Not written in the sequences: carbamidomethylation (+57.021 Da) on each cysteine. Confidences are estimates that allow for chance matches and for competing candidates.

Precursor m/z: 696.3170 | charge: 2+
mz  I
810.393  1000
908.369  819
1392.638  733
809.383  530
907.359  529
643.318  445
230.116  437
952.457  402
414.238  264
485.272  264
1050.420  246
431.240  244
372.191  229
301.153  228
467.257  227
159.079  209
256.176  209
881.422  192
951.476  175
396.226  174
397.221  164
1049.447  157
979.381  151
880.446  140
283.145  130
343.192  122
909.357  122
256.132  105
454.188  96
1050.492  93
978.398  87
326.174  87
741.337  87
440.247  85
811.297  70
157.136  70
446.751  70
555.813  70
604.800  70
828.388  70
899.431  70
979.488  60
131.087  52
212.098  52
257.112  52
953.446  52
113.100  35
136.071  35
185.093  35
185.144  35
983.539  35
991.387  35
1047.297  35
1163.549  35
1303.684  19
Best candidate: SAAIAAPS(ph)PDQQR
Posterior probability: 0.99
Elemental formula: C54H91N18O23P
Calculated monoisotopic mass: 1390.6242 Da
Precursor error: -3.4 ppm
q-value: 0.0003
Peak assignments: 159.079 (b_2+), 230.116 (b_3+), 343.192 (b_4+), 396.226 (b_5-H2O+), 414.238 (b_5+), 431.240 (y_3+), 454.188 (y_7++), 467.257 (b_6-H2O+), 485.272 (b_6+), 643.318 (y_5+), 809.383 (y_7-H3PO4+), 907.359 (y_7+), 951.476 (y_9-H3PO4+), 978.398 (y_8+), 1049.447 (y_9+)

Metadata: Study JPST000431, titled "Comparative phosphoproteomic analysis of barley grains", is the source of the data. Conditions of this sample: organism: Hordeum vulgare; material: seed embryo; extract: phosphopeptide enrichment (HAMMOC). The proteins had been digested by trypsin. The instrument used was TripleTOF 5600.